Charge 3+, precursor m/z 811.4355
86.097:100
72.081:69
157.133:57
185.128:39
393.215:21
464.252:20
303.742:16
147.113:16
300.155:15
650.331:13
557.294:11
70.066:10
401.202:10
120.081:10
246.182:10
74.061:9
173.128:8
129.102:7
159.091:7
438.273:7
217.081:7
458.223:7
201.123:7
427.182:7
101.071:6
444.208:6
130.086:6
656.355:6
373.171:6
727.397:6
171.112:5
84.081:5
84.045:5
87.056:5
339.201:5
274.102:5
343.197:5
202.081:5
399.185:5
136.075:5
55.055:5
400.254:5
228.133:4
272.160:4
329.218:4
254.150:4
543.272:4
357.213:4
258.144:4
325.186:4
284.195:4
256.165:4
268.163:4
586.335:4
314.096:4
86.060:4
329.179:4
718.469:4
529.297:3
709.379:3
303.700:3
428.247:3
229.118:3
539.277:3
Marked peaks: 147.11 = y1 +K, 74.06 = y1++, 246.18 = y2 +V, 393.22 = y3 +M[Oxidation], 464.25 = y4 +A, 650.33 = y5 +W, 185.13 = b2 +AL, 300.16 = b3 +D, 401.20 = b4 +T, 458.22 = b5 +G, 557.29 = b6 +V, 656.36 = b7 +V, 727.40 = b8 +A, 129.10 = y1-H2O, 130.09 = y1-NH3, 329.22 = y3-CH4SO, 400.25 = y4-CH4SO, 586.34 = y5-CH4SO, 539.28 = b6-H2O, 709.38 = b8-H2O, 157.13 = a2, 272.16 = a3, 529.30 = a6, 171.11 = VA internal, 173.13 = TV-CO internal, 201.12 = TV internal, 202.08 = SN internal, 217.08 = DT internal, 229.12 = LD internal, 256.17 = GVV internal, 258.14 = TGV internal, 274.10 = DTG internal, 284.20 = VAL internal, 329.18 = SIQ internal, 343.20 = ATVA internal, 357.21 = TGVV internal, 373.17 = DTGV internal, 72.08 = imm. V, 84.05 = imm. Q-NH3, 84.08 = imm. K-NH3, 86.10 = imm. L/I, 87.06 = imm. N, 101.07 = imm. Q, 159.09 = imm. W
Peptide call: ALDTGVVALATVAASNSIQWAM[Oxidation]VK
Chance of being right: 99%
Formula: C107H178N28O34S
Precursor error: +2.7 ppm
Intensity explained: 83%
Source protein: PTS_EIIC_2 domain (Does not regulate perfringolysin expression) (PfoR) (R53137_KAKDMLNK_01047, A0ABM9MWU8)
Residues: 85-108
Species: Fructobacillus tropaeoli
Order taken from the database: A1-L2, L9-Q19

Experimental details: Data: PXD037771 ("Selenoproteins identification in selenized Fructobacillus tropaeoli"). Sample from Fructobacillus tropaeoli. Conditions of this sample: strain: CRL 2034; material: cell-free extract; medium: MRSf; time: 24 h growth; extract: size-exclusion chromatography selenium peak fraction, trypsin digest. Digestion of the proteins employed trypsin. Fragmentation by HCD; spectra measured on Q Exactive HF.